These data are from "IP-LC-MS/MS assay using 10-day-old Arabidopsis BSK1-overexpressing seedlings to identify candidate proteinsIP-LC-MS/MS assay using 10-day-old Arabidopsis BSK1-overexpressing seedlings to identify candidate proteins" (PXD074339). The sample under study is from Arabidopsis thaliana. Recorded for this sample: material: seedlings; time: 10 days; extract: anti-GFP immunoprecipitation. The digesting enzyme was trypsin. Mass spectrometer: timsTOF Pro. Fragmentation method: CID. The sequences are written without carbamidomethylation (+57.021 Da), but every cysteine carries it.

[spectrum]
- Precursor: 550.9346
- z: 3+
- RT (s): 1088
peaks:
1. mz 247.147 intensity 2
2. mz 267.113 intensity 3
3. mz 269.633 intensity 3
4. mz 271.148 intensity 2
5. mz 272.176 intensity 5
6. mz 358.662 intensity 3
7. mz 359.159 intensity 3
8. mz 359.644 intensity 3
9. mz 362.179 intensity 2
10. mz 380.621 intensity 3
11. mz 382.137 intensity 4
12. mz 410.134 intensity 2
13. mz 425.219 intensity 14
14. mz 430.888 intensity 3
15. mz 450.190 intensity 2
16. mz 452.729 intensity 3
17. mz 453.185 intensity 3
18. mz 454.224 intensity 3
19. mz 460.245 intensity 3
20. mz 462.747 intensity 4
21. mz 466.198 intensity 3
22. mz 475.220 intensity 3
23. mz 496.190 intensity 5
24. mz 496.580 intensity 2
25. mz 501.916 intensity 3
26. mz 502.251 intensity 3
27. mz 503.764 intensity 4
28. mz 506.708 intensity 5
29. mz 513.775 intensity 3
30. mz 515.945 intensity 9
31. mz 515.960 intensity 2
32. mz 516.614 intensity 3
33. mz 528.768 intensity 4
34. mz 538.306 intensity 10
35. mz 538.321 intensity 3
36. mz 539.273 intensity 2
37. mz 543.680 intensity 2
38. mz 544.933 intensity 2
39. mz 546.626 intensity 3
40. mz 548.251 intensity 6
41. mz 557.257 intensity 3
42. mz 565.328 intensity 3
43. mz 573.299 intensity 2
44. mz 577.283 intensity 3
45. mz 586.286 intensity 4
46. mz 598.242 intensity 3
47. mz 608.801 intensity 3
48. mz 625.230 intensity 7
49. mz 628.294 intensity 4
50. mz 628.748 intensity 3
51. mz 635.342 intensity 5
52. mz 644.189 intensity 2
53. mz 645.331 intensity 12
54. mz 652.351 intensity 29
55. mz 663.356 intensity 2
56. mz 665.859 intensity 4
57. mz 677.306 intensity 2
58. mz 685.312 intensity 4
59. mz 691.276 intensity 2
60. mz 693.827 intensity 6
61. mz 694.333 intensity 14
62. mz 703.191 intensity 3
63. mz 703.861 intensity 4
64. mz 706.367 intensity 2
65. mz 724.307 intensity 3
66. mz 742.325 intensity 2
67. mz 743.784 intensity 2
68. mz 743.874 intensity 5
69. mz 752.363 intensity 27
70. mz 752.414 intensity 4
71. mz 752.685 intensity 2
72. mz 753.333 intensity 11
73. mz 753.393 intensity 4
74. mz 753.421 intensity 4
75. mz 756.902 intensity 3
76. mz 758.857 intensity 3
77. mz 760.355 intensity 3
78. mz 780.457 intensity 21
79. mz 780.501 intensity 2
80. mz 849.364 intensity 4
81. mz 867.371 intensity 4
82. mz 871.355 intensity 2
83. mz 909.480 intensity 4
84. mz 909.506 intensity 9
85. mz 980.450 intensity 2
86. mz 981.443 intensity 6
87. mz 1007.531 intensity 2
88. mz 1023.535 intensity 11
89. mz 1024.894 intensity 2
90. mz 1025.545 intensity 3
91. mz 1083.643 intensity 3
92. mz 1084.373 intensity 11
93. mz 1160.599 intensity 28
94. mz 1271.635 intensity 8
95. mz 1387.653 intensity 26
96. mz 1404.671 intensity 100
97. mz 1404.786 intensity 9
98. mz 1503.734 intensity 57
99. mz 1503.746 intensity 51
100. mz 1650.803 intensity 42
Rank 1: FVDEHNEKNLSYR (99%)
Calculated mass: 1649.7798 Da
Precursor mass error: +1.3 ppm
Precursor neutral mass: 1649.782 Da
Peak identities: 247.147 -> b2, 267.113 -> internal-EH, 362.179 -> b3, 382.137 -> internal-DEH, 425.219 -> y3, 501.916 -> y12(3+), 502.251 -> y12(3+) iso1, 503.764 -> y8-NH3(2+), 538.306 -> y4, 544.933 -> prec-H2O(3+), 548.251 -> b9-H2O(2+), 557.257 -> b9(2+), 645.331 -> y10(2+), 652.351 -> y5, 693.827 -> y11-H2O(2+), 694.333 -> y11-NH3(2+), 724.307 -> b6-H2O, 742.325 -> b6, 752.363 -> y12(2+), 780.457 -> y6, 871.355 -> b7, 909.480 -> y7, 981.443 -> b8-H2O, 1023.535 -> y8, 1160.599 -> y9, 1271.635 -> y10-H2O, 1387.653 -> y11-NH3, 1404.671 -> y11, 1503.734 -> y12, 1650.803 -> prec